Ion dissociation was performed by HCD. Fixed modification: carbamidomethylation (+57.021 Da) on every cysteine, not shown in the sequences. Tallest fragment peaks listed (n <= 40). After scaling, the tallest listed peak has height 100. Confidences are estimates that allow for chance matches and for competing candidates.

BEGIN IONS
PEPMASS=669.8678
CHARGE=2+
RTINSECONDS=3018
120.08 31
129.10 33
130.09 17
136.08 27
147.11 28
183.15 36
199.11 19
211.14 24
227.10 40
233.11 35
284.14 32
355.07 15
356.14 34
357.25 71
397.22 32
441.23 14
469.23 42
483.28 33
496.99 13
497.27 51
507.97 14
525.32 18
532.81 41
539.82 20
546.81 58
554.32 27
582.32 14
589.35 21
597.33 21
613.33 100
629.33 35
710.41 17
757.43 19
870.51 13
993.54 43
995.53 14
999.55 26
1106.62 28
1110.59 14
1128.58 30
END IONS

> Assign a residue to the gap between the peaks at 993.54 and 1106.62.
Measured gap 113.08 versus residue mass 113.08: a match to leucine or isoleucine (L/I).

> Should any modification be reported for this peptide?
No, there is none to report.

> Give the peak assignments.
y2: 233.11
y5: 629.33
y6: 757.43
y7: 870.51
y8: 999.55
y9: 1128.58
y10++: 613.33
b2: 211.14
b4: 469.23
b5: 582.32
b6: 710.41
b8: 993.54
b8++: 497.27
b9: 1106.62
y9-H2O: 1110.59
a2: 183.15
a4: 441.23
a5: 554.32
internal PE-CO: 199.11
internal PE: 227.10
internal PW: 284.14
internal PEE: 356.14
internal PWL: 397.22
internal LKPW: 525.32

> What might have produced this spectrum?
{"IPEELKPWLVD": "99%"}

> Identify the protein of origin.
Mortality factor 4-like protein 1 (MORF4L1, Q9UBU8), residues 199 to 209.